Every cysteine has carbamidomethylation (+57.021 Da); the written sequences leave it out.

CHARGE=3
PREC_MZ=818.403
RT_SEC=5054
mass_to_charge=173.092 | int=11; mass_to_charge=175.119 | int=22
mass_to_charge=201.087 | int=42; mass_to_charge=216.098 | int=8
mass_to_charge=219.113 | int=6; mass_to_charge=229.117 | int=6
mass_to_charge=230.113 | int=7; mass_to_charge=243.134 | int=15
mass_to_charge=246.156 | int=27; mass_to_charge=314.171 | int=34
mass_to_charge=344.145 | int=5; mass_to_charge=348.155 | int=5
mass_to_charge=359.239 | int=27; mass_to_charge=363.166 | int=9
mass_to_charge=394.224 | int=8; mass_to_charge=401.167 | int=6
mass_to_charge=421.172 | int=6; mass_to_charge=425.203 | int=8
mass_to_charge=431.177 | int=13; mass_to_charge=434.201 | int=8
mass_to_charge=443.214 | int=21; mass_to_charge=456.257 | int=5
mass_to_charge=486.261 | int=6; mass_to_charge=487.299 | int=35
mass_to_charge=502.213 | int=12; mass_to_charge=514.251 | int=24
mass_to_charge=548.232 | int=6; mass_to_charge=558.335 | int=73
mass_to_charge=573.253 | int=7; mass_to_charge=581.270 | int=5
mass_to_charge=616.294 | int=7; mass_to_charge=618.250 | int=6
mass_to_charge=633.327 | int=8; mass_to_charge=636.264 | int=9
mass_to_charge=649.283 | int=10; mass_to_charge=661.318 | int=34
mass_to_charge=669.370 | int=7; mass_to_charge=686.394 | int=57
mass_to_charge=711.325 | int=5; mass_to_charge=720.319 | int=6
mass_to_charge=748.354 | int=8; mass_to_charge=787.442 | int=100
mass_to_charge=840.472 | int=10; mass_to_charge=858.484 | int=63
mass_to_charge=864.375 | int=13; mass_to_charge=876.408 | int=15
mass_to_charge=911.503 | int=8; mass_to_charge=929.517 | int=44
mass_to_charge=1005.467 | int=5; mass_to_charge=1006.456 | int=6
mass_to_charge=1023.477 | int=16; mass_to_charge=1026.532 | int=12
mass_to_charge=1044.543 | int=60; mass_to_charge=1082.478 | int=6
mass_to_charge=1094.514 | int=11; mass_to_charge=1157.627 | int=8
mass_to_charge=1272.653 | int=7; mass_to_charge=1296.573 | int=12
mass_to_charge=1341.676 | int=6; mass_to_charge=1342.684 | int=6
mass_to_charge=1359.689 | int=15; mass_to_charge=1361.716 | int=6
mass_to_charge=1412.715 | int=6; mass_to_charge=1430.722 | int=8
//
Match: AELEAFSQFASDLDAATQAQLAR
Estimated confidence: very strong, 99%
Monoisotopic mass: 2452.1870 Da; Matched intensity: 90%; Bonds covered: 21 of 22; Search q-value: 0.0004; Cleavage: one end was not made by the enzyme
Labelled peaks:
* 175.119 = y_1
* 246.156 = y_2
* 359.239 = y_3
* 487.299 = y_4
* 558.335 = y_5
* 686.394 = y_6
* 787.442 = y_7
* 394.224 = y_7^2+
* 858.484 = y_8
* 929.517 = y_9
* 1044.543 = y_10
* 1157.627 = y_11
* 1272.653 = y_12
* 1359.689 = y_13
* 1430.722 = y_14
* 201.087 = b_2
* 314.171 = b_3
* 443.214 = b_4
* 514.251 = b_5
* 661.318 = b_6
* 748.354 = b_7
* 876.408 = b_8
* 1023.477 = b_9
* 1094.514 = b_10
* 1296.573 = b_12
* 669.370 = y_6-NH3
* 840.472 = y_8-H2O
* 911.503 = y_9-H2O
* 456.257 = y_9-H2O^2+
* 1026.532 = y_10-H2O
* 1341.676 = y_13-H2O
* 1412.715 = y_14-H2O
* 425.203 = b_4-H2O
* 1005.467 = b_9-H2O
* 1006.456 = b_9-NH3
* 173.092 = a_2
* 633.327 = a_6
* 216.098 = internal-SQ
* 219.113 = internal-AF
* 229.117 = internal-DL
* 230.113 = internal-TQ
* 243.134 = internal-EL
* 344.145 = internal-DLD
* 348.155 = internal-EAF
* 363.166 = internal-FSQ
* 421.172 = internal-FASD
* 431.177 = internal-SDLD
* 434.201 = internal-AFSQ
* 1342.684 = y_13-H2O iso1

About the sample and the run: Taxonomy: Synechocystis sp. PCC 6803 substr. GT-S. The study aims to model the structure of the cyanobacterial phycobilisome core and its coupling to the photosystems. Isolated phycobilisome core preparations were cross-linked with an isotope-coded cross-linker, and the cross-links were identified by mass spectrometry. The cross-link restraints were combined with homology modeling. Experimental condition: treatment: BS3 chemical cross-linking. Protease used: trypsin. The instrument was Q Exactive HF.